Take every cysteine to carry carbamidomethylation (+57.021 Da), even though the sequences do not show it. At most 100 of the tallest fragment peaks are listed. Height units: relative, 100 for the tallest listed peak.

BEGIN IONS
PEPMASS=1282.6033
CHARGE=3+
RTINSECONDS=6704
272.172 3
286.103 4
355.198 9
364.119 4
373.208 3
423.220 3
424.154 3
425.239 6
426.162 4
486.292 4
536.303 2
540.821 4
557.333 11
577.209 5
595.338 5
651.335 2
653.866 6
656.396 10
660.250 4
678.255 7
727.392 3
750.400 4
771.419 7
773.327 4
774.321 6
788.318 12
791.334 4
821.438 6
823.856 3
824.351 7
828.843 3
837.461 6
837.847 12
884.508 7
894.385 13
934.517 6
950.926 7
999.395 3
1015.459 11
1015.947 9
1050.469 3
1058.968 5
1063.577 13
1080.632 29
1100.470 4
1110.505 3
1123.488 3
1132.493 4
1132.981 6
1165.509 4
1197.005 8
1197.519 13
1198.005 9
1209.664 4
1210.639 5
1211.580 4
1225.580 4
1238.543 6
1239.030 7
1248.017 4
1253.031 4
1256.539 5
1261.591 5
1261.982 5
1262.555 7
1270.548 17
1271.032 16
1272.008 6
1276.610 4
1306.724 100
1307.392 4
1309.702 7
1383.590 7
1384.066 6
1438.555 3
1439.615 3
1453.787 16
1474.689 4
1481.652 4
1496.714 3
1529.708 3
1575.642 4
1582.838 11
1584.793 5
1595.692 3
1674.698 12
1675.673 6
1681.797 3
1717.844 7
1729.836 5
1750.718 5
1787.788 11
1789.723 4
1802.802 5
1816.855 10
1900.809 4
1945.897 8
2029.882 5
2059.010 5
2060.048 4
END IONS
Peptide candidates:
1. DTSTGDTLCDEKDHVILESM(ox)EFPEPVIDVAIEPK: 99%
Modifications: oxidation on M20
Chemical formula: C165H261N39O62S2
Monoisotopic mass: 3844.7911 Da
Mass error: -0.8 ppm
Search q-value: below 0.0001
Protein match: Elongation factor G (fusA, A0ABN3ZF15)
Location: 381-414
Taxon: Bacillus atrophaeus
Stretches of unproven order: D1-D6, C9-D13, P25-V26, E32-K34
Peak identities:
b3-H2O	286.103
y3-H2O	355.198
int ESM(ox)	364.119
y3	373.208
int PEPV	423.220
int M(ox)EF	424.154
int PVID	425.239
y4	486.292
y10²⁺	540.821
y5	557.333
b6	577.209
int PEPVID	651.335
y12²⁺	653.866
y6	656.396
b7-H2O	660.250
b7	678.255
y13²⁺	727.392
y7	771.419
b8-H2O	773.327
b14²⁺	788.318
b8	791.334
b15-H2O²⁺	828.843
b15²⁺	837.847
y8	884.508
b16²⁺	894.385
b17²⁺	950.926
b18²⁺	1015.459
b19-NH3²⁺	1050.469
b19²⁺	1058.968
y10	1080.632
b20-H2O²⁺	1123.488
b20²⁺	1132.493
b21²⁺	1197.005
y11	1209.664
b22²⁺	1270.548
precursor-H2O³⁺	1276.610
y12	1306.724
b24²⁺	1383.590
b13	1438.555
y13	1453.787
b26²⁺	1481.652
b27-NH3²⁺	1529.708
b14	1575.642
y14	1582.838
y27²⁺	1584.793
b28²⁺	1595.692
b15	1674.698
b16	1787.788
b18	2029.882
y18	2059.010

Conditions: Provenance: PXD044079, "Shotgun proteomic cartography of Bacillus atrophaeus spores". The sample comes from Bacillus atrophaeus ATCC 9372. Conditions of this sample: strain: ATCC 9372; material: spores; extract: SDS-PAGE single band, trypsin digest. Protein digestion was performed with trypsin. Mass spectrometer: Q Exactive HF.